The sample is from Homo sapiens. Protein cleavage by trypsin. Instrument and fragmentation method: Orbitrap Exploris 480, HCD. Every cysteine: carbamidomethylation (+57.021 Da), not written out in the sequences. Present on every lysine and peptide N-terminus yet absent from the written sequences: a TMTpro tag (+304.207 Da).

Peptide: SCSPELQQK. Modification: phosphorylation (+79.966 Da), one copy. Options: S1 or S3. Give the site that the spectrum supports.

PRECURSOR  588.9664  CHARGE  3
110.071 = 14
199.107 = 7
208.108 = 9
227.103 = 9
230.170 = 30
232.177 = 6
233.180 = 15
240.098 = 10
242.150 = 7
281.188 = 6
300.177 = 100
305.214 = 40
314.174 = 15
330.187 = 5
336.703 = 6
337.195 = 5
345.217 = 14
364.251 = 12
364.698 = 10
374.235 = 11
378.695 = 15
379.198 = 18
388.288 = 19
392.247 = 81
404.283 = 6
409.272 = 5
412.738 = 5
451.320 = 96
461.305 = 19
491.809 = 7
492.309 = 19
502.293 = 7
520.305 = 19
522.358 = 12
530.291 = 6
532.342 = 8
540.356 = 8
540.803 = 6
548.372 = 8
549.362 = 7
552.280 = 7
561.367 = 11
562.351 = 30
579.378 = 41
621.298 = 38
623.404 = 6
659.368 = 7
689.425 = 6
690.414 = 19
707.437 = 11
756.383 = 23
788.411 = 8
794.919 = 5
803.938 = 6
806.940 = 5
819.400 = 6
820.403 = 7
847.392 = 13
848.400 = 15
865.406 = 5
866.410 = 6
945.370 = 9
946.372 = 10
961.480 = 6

Modification site S3, peptide SCS[Phospho]PELQQK. Placement on S3 fits b1 at 392.247 and b2 at 552.280; placement on S1 does not.

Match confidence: 99%
Peak annotations: 451.32 = y1, 579.38 = y2, 707.44 = y3, 392.25 = b1, 552.28 = b2, 945.37 = b5, 561.37 = y2-H2O, 562.35 = y2-NH3, 689.43 = y3-H2O, 690.41 = y3-NH3, 621.30 = b3-H3PO4, 847.39 = b5-H3PO4, 364.25 = a1, 305.21 = whole tag, 946.37 = b5 13C